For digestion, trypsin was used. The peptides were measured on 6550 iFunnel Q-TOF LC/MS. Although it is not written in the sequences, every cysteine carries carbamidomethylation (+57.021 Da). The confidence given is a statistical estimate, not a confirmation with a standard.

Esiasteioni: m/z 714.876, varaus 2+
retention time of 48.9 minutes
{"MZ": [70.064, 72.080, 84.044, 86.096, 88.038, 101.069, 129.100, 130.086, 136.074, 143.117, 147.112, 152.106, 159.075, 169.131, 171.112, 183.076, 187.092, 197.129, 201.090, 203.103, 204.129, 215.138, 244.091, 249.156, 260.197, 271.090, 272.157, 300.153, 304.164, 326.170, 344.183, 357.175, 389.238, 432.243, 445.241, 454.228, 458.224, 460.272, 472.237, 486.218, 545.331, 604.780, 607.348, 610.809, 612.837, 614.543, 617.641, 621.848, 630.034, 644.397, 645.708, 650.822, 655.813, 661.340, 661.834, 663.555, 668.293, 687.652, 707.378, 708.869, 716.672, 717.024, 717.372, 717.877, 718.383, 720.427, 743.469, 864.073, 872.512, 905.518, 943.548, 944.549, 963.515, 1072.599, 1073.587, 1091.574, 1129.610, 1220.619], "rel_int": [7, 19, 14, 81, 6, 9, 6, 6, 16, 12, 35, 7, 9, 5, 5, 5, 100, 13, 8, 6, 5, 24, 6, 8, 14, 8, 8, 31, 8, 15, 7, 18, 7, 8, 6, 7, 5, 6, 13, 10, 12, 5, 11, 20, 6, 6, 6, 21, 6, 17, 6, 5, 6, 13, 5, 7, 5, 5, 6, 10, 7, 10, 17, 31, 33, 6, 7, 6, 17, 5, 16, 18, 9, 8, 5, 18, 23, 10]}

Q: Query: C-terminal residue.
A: Lysine (K)

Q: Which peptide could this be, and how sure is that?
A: GELGEAEVVLDAVK, very strong, 99%

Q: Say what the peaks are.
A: 72.080 [Imm-V] | 84.044 [Imm-E-H2O] | 86.096 [Imm-L/I] | 88.038 [Imm-D] | 130.086 [y1-NH3] | 147.112 [y1] | 159.075 [a2] | 272.157 [a3] | 300.153 [b3] | 357.175 [b4] | 432.243 [y4] | 458.224 [a5] | 486.218 [b5] | 545.331 [y5] | 612.837 [y12-H2O++] | 621.848 [y12++] | 644.397 [y6] | 668.293 [b7-H2O] | 743.469 [y7] | 872.512 [y8] | 943.548 [y9] | 944.549 [y9 M+1] | 1072.599 [y10] | 1129.610 [y11]

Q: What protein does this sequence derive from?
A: Thioredoxin (trxA, A0ABR6VE97), residues 168 to 181.

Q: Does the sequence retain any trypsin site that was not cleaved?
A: No.

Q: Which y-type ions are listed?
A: y1, y4, y5, y6, y7, y8, y9, y10, y11 and y12.